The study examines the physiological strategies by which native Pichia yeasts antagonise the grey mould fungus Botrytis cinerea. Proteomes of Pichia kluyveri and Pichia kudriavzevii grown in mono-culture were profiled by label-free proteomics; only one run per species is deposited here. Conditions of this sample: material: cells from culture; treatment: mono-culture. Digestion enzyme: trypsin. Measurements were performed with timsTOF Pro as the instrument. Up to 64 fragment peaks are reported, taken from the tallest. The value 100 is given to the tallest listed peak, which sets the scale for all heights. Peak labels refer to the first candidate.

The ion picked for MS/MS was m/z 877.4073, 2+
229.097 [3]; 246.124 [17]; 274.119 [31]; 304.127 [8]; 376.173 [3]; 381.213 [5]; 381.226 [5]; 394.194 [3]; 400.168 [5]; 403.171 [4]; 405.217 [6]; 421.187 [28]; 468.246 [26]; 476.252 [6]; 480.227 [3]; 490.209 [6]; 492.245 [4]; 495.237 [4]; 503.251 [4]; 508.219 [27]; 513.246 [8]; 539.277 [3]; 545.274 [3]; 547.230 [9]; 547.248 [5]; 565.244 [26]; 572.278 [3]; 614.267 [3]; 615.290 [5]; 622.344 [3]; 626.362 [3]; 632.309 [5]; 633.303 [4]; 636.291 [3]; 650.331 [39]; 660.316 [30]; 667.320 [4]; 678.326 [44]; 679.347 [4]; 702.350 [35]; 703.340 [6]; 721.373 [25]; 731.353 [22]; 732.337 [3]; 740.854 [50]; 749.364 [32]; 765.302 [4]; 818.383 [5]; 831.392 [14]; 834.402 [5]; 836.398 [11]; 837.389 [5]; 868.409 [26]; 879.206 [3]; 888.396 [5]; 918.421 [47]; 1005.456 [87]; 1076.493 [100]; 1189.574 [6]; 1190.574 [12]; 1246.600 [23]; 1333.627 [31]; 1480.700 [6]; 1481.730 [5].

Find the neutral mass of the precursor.
It is 1752.800 Da, since (m/z − 1.00728) × 2 gives that value.

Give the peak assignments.
ion	m/z
y3 +SFK	381.213
y4 +S	468.246
y5 +A	539.277
y6 +Y	702.350
y7 +E	831.392
y8 +S	918.421
y9 +S	1005.456
y10 +A	1076.493
y11 +L	1189.574
y12 +G	1246.600
y13 +S	1333.627
y13^2	667.320
y14 +F	1480.700
y14^2	740.854
b2 +SW	274.119
b3 +F	421.187
b4 +S	508.219
b5 +G	565.244
b6 +L	678.326
b7 +A	749.364
b8 +S	836.398
y12-17^2	615.290
y14-17^2	732.337
b4-18	490.209
b5-18	547.230
b6-18	660.316
b7-18	731.353
b8-18	818.383
a2	246.124
a4	480.227
a6	650.331
a7	721.373
prec-18^2	868.409
internal FSGL	405.217

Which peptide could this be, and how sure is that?
SWFSGLASSEYASSFK
Estimated probability: 99%